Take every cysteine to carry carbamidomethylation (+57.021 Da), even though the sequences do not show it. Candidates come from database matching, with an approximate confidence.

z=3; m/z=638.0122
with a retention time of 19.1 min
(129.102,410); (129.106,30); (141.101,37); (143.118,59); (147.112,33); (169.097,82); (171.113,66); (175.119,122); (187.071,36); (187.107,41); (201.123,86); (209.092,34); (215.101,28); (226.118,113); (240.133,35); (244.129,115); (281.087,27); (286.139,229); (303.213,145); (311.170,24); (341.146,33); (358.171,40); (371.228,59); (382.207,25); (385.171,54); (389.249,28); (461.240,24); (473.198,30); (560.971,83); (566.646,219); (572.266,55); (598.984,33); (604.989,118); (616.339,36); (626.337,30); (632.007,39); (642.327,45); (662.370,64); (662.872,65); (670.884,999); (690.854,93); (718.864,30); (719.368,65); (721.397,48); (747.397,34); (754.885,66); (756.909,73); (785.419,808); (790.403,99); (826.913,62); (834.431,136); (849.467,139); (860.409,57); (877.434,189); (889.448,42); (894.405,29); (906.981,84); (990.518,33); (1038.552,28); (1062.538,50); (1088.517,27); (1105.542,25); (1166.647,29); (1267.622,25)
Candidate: VDKGGDPALIRETQEKR
Probability correct: 0.99
Other possibilities: none
Modified residues: none; Elemental formula: C80H138N26O28; Share of listed intensity explained: 57%; Cleavages seen: 9 of 16; Species: Homo sapiens; Order not fixed by the main ion series: G5-D6, P7-R11, T13-E15
Interpreted peaks: 141.10 (int. PA-CO); 169.10 (int. PA); 175.12 (y1); 187.11 (a2); 215.10 (b2); 244.13 (int. DK); 303.21 (y2); 341.15 (int. GDPA); 358.17 (int. DKGG); 382.21 (b4-H2O); 566.65 (y15+++); 572.27 (b6); 604.99 (y16+++); 626.34 (b12++); 632.01 (p-H2O+++); 662.37 (y11-NH3++); 662.87 (y11-NH3++ 13C); 670.88 (y11++); 756.91 (y13++); 785.42 (y14++); 790.40 (y6); 849.47 (y15++); 906.98 (y16++)

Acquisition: The analysed material came from Homo sapiens. Sample details: clinical group: histologically normal; time: fetal; material: testis; extract: basic reversed-phase peptide fractionation; method: basic reversed-phase fractionation, LTQ Orbitrap Elite; fraction: 09. Digestion was done with trypsin. For these spectra the fragmentation method was HCD.